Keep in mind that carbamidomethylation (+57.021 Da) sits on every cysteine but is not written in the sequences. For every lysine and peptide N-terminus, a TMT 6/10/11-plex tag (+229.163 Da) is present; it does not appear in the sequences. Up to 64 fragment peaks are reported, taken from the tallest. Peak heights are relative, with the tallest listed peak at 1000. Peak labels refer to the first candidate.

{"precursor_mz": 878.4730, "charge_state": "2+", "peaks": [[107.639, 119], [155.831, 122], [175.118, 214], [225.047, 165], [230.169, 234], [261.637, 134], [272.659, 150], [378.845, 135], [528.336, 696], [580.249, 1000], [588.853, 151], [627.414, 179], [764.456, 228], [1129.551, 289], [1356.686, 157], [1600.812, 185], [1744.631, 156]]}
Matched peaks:
175.118  y1
230.169  tag ion
528.336  b3
580.249  y5
588.853  b9 2+
627.414  b4
764.456  b5
1129.551  y10
1356.686  y12
What it could be: {"GLQVHVVVDACSSR": 0.90}
Mods: only the fixed ones
Formula: C71[13C]4H127N22[15N]O23S
Precursor error: +0.8 ppm
Cleavages seen: 6 of 13
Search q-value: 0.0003
Protein: Isochorismatase domain-containing protein 2 (ISOC2, Q96AB3)
Position in protein: 126-139
Protein's organism: Homo sapiens
Residues the ladder does not order: G1-L2, V6-D9, A10-S13

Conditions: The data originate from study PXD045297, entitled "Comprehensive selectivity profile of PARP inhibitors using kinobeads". The sample analysed here came from Homo sapiens. Conditions of this sample: material: lysate mix of HEK293, K-562, HepG2 cells and placenta; method: kinobeads pull-down, TMT labelled. Digestion: trypsin.